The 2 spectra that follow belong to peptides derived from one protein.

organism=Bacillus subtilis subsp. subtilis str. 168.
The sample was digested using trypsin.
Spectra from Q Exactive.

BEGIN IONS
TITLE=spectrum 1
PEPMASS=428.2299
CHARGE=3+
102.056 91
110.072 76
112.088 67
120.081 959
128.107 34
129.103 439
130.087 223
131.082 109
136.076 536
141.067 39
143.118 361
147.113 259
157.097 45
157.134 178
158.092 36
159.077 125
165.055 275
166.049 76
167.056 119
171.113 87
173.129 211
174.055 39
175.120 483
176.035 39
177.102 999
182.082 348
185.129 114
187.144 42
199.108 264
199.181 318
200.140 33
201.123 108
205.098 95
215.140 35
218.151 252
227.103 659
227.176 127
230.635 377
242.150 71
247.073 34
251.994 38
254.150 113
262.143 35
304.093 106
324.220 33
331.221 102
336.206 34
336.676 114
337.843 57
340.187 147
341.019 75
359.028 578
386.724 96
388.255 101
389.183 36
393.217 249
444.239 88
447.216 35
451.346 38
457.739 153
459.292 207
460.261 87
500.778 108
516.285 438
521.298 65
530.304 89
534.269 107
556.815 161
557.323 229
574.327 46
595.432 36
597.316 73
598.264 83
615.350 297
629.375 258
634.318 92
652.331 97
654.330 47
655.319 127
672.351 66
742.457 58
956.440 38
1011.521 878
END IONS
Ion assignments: y8 1011.521, y1 175.120, y3^2 230.635, y6^2 393.217, y7^2 457.739, int. IPE 340.187, y5-NH3 655.319, b2 159.077, y5^2 336.676, b3-H2O 254.150, a2 131.082, y2 331.221, immonium E 102.056, y3 460.261, y10-H2O^2 597.316, immonium R-NH3 112.088, y5 672.351, y8^3 337.843, y5-H2O 654.330, b2-H2O 141.067, y1-NH3 158.092
Best candidate: ASIPELPDERR
Match confidence: very high

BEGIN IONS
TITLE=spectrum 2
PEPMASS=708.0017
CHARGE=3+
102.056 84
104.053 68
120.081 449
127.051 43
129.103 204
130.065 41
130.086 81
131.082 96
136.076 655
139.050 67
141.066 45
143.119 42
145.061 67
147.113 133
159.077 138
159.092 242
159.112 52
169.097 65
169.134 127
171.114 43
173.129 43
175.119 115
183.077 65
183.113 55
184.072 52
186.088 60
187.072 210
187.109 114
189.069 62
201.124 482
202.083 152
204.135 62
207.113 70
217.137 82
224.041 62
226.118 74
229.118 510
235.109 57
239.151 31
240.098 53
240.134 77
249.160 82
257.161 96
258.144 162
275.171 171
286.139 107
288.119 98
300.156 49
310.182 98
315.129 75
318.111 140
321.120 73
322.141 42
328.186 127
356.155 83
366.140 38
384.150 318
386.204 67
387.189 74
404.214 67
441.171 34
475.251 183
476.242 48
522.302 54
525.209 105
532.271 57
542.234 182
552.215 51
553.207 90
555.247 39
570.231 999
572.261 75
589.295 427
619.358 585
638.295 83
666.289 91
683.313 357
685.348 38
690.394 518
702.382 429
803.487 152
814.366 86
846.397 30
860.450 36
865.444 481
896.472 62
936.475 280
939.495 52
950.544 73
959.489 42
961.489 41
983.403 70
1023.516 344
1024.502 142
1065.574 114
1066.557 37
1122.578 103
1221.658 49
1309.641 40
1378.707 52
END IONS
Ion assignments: b5 570.231, immonium Y 136.076, int. EV 229.118, int. EV-CO 201.124, y7 865.444, y6 702.382, y5 589.295, b6 683.313, y9 1023.516, b4 384.150, y8 936.475, immonium W 159.092, int. GE 187.072, y1-H2O 129.103, y4 475.251, a5 542.234, y2 275.171, y2-NH3 258.144, int. SN 202.083, int. MGE 318.111, int. AS 159.077, y1 147.113, int. VS 187.109, int. GEV 286.139, y10 1122.578, int. AS-CO 131.082, y2-H2O 257.161, b6-NH3 666.289, b5-NH3 553.207, b7 814.366, immonium E 102.056, a4 356.155, y1-NH3 130.086, y5-NH3 572.261, int. NAE 315.129, y3-NH3 387.189, int. AY-CO 207.113, b9-NH3 983.403, immonium M 104.053, y3-H2O 386.204, y3 404.214, int. VS-H2O 169.097, b2 183.077, int. MG 189.069, int. NA 186.088, int. AY 235.109, int. VS-CO 159.112, int. SN-H2O 184.072, b5-H2O 552.215, int. AS-H2O 141.066, int. SAY 322.141, y6-NH3 685.348, b4-H2O 366.140
Best candidate: (-17.03)-QASNWLMGEVSAYLNAEQK
Match confidence: very high

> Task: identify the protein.
Aspartyl/glutamyl-tRNA(Asn/Gln) amidotransferase subunit B (gatB, O30509).

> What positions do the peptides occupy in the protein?
ASIPELPDERR (291-301), QASNWLMGEVSAYLNAEQK (340-358).

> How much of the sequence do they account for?
The peptides include 30 of the 476 residues of the protein (6%).